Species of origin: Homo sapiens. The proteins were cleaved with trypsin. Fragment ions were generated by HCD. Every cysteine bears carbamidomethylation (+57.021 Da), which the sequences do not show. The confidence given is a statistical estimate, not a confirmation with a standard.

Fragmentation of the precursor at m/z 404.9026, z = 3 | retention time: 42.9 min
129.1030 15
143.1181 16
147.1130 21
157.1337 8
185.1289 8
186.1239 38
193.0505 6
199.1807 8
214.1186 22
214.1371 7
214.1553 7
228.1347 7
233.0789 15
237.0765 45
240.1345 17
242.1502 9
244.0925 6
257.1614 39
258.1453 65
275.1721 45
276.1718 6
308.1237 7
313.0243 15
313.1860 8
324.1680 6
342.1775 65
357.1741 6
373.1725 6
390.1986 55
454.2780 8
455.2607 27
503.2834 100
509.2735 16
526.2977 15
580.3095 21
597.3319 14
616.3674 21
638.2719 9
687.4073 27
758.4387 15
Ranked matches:
1. NVQIAAILDQK [99%]
Mods: none | Chemical formula: C53H93N15O17 | Share of listed intensity explained: 81% | Bonds covered: 9 of 10 | Protein match: RUN and FYVE domain-containing protein 2 (RUFY2, Q8WXA3) | Species: Homo sapiens | Measured neutral mass: 1211.686 Da | Order taken from the database: N1-V2
Assigned peaks:
mz,ion
129.1030,y1-18
147.1130,y1
157.1337,IA-28 internal
185.1289,IA internal
186.1239,a2
214.1186,b2
214.1553,QI-28 internal
228.1347,VQ internal
242.1502,QI internal
244.0925,DQ internal
257.1614,y2-18
258.1453,y2-17
275.1721,y2
313.1860,QIA internal
324.1680,b3-18
342.1775,b3
357.1741,LDQ internal
373.1725,y3-17
390.1986,y3
455.2607,b4
503.2834,y4
509.2735,b5-17
526.2977,b5
580.3095,b6-17
597.3319,b6
616.3674,y5
687.4073,y6
758.4387,y7